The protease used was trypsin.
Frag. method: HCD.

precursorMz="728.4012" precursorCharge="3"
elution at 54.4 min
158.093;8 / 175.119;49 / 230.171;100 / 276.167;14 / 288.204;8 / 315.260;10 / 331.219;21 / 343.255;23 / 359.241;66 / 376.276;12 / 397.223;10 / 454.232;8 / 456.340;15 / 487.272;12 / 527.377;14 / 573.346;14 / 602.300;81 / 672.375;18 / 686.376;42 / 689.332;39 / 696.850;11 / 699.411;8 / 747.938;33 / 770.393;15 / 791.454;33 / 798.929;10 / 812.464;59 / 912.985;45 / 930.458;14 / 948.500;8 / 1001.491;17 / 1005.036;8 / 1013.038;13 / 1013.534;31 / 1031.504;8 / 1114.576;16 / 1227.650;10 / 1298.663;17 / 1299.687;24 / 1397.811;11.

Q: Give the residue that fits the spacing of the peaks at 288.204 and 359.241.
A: It works out to 71.037, which fits alanine (A) (residue mass 71.037).

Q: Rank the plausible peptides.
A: (+229.16)-EQDSPPMK(+229.16)PGALDAIR
Reliability: 99%

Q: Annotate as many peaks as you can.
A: 230.171 whole tag, 602.300 b3, 359.241 y3, 812.464 y8, 175.119 y1, 912.985 b13++, 686.376 b8++, 689.332 b4, 747.938 y12++, 791.454 y13++, 331.219 a1, 487.272 b2, 1397.811 y11, 798.929 b11++, 288.204 y2, 454.232 int PGALD, 948.500 b14++, 1005.036 b15++, 699.411 y11++, 158.093 y1-NH3

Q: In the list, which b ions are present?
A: b2, b3, b4, b8, b11, b13, b14 and b15.

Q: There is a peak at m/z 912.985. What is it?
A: The ion b13++ gives the peak at m/z 912.985; it corresponds to the first 13 residues (EQDSPPMKPGALD), charge 2+.